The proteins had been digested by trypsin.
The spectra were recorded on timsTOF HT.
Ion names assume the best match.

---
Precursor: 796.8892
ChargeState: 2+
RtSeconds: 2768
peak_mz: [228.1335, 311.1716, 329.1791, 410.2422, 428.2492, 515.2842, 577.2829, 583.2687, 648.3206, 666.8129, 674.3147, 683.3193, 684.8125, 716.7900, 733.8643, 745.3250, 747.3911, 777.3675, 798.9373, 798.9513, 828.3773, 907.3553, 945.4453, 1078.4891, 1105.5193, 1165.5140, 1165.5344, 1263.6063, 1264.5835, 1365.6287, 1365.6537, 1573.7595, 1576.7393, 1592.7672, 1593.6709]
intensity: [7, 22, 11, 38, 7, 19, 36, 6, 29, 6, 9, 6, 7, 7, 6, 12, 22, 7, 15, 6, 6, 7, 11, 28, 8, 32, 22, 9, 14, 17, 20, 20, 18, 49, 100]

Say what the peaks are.
577.2829 = y_5, 648.3206 = y_6, 747.3911 = y_7, 1078.4891 = y_10, 1165.5140 = y_11, 583.2687 = y_11(2+), 1264.5835 = y_12, 1365.6287 = y_13, 683.3193 = y_13(2+), 228.1335 = b_2, 329.1791 = b_3, 428.2492 = b_4, 515.2842 = b_5, 745.3250 = b_7, 945.4453 = b_9, 674.3147 = y_13-18(2+), 311.1716 = b_3-18, 410.2422 = b_4-18, 828.3773 = b_8-18, 1592.7672 = precursor

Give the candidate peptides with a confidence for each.
NITVSDDTVAN[Deamidated]TVDK
Reliability: fairly confident, 90%

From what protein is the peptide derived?
Uncharacterized protein (A0A6M4B9K2, Pseudomonas phage), residues 298 to 312.

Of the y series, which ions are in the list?
y5, y6, y7, y10, y11, y12 and y13.